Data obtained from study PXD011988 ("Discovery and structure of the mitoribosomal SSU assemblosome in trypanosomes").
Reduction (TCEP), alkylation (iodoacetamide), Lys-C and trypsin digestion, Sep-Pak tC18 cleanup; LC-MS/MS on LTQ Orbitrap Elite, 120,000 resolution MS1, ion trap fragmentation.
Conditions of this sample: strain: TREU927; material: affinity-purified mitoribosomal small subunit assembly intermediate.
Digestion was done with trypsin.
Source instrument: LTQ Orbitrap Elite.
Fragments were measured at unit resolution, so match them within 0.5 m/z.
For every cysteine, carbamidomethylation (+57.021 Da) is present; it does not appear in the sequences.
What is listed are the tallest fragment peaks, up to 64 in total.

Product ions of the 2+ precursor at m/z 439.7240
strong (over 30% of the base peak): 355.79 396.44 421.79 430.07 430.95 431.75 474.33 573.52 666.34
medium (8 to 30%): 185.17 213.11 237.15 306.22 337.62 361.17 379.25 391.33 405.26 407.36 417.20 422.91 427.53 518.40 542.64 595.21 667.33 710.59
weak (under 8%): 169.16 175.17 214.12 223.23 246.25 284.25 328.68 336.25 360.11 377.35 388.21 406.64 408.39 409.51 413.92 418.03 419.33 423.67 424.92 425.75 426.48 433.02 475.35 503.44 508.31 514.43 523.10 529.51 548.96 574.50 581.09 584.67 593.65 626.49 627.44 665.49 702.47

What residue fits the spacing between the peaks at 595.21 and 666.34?
The peaks are 71.13 apart, matching alanine (A) with residue mass 71.04.

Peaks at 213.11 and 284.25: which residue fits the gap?
It works out to 71.14, which fits alanine (A) (residue mass 71.04).

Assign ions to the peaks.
{"175.17": "y1 +R", "379.25": "y3 +GM(+15.99)", "508.31": "y4 +E", "595.21": "y5 +S", "666.34": "y6 +A", "213.11": "b2 +LV", "284.25": "b3 +A", "361.17": "y3-H2O", "185.17": "a2", "430.95": "prec-H2O 2+", "667.33": "y6 iso1"}

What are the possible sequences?
LVASEGM(+15.99)R (confidence 95%)

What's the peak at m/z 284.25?
You are looking at b3 at m/z 284.25, which corresponds to the first 3 residues (LVA), charge 1+.